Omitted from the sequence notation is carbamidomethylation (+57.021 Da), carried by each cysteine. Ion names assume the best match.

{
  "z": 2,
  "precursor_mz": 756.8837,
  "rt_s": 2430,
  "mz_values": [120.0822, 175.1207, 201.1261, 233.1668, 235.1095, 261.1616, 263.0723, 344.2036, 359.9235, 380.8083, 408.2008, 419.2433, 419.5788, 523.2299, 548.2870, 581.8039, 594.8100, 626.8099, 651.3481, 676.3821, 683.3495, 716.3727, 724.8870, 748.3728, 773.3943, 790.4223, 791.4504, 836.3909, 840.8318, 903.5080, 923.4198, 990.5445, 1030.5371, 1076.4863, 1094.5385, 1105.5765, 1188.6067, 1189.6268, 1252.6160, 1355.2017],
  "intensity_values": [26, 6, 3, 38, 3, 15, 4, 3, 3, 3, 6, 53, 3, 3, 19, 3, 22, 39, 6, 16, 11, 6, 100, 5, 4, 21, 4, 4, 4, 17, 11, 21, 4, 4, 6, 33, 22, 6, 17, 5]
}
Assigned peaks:
  120.0822 imm(F)
  175.1207 y1
  201.1261 SL internal
  233.1668 a2
  261.1616 b2
  263.0723 M(+15.99)D internal
  408.2008 b3
  419.2433 y3
  523.2299 b4
  548.2870 y4
  594.8100 y10-CH4SO^2+
  626.8099 y10^2+
  651.3481 y11-CH4SO^2+
  676.3821 y5
  683.3495 y11^2+
  724.8870 precursor-CH4SO^2+
  748.3728 precursor-NH3^2+
  773.3943 y6-NH3
  790.4223 y6
  903.5080 y7
  990.5445 y8
  1094.5385 b9
  1105.5765 y9
  1188.6067 y10-CH4SO
  1252.6160 y10
Interpretation: FIM(+15.99)DSLNKEPFR
Match confidence: very strong
PTMs: oxidation on M3
Molecular formula: C68H105N17O20S
Calculated mass: 1511.7443 Da
Matched intensity: 88%
Backbone bonds with an ion: 10 of 11
Precursor neutral mass: 1511.753 Da
Stretches of unproven order: P10-F11

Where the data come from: Sample source (organism): Homo sapiens. The proteins were cleaved with trypsin. The fragments were produced by HCD.